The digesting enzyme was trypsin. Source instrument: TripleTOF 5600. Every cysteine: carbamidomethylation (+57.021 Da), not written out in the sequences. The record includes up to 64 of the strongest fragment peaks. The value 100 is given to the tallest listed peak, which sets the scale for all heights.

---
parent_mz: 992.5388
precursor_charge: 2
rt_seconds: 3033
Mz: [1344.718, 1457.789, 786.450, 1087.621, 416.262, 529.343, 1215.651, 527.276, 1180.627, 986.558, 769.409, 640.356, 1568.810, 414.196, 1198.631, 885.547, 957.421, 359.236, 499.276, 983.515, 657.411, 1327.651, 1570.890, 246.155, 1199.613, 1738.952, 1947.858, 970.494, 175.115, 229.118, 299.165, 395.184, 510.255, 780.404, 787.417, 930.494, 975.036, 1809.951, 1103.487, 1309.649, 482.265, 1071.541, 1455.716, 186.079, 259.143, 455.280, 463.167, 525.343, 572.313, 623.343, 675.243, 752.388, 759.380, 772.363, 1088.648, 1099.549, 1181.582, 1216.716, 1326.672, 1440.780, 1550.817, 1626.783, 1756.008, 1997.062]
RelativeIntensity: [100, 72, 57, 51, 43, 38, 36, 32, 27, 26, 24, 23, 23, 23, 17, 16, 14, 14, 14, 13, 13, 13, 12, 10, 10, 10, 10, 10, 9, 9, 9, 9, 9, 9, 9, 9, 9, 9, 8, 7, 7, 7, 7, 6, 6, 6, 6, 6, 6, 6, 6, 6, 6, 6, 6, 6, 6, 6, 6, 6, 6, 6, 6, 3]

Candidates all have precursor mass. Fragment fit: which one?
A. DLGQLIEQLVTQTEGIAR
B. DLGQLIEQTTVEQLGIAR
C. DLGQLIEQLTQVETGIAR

Best fit: B

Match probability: 99%
Peaks accounted for:
229.12 b2+
246.16 y2+
359.24 y3+
414.20 b4+
416.26 y4+
510.26 b5-NH3+
527.28 b5+
529.34 y5+
623.34 b6-NH3+
640.36 b6+
657.41 y6+
752.39 b7-NH3+
769.41 b7+
786.45 y7+
983.52 prec-H2O++
986.56 y9+
1087.62 y10+
1099.55 b10+
1180.63 b11-H2O+
1181.58 b11-NH3+
1198.63 b11+
1215.65 y11+
1309.65 b12-H2O+
1327.65 b12+
1344.72 y12+
1440.78 y13-NH3+
1455.72 b13+
1457.79 y13+
1550.82 b14-H2O+
1568.81 b14+
1570.89 y14+
1738.95 b16+
1809.95 b17+